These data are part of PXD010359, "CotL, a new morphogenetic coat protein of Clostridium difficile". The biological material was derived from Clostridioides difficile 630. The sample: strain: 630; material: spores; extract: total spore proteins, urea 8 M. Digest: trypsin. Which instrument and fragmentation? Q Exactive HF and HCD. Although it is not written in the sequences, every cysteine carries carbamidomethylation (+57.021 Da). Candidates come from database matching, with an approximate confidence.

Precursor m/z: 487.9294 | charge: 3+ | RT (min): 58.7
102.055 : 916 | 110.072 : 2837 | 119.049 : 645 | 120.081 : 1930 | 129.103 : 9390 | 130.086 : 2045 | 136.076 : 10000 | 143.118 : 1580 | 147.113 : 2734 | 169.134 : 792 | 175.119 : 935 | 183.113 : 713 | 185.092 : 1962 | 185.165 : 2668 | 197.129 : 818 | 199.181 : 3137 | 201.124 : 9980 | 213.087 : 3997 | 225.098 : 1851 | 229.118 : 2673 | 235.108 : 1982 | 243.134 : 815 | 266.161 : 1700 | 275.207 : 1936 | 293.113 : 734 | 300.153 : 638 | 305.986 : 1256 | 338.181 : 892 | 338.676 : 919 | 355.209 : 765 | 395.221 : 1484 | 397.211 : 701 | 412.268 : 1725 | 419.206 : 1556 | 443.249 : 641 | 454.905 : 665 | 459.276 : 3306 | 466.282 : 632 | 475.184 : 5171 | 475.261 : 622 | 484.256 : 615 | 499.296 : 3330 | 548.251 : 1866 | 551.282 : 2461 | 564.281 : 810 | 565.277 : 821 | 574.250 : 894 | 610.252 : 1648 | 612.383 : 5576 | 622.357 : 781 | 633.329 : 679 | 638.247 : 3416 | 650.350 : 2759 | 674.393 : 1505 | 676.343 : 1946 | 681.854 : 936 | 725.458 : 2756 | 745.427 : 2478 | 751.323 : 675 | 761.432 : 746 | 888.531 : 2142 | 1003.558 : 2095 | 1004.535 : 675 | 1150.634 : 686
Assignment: VPDFDYILSHKK
Assignment confidence: 99%
Theoretical neutral mass: 1460.7664 Da; Error: +0.0 ppm; Protein match: Cobalt-precorrin-6Y C(5)-methyltransferase (Cobalt-precorrin-6 methyltransferase) (Cobalt-precorrin-6Y methylase) (cbiE, Q180S5); Residues: 126-137; Observed mass: 1460.766 Da; Order taken from the database: none
Marked peaks: y1 at 147.113 | y2 at 275.207 | y3 at 412.268 | y4 at 499.296 | y5 at 612.383 | y6 at 725.458 | y7 at 888.531 | y8 at 1003.558 | y9 at 1150.634 | y10^2+ at 633.329 | y11^2+ at 681.854 | y11^3+ at 454.905 | b2 at 197.129 | b5 at 574.250 | y1-H2O at 129.103 | y1-NH3 at 130.086 | a2 at 169.134 | internal LSH at 338.181 | internal PDFD at 475.184 | internal PDFDY at 638.247 | imm. H at 110.072 | imm. F at 120.081 | imm. Y at 136.076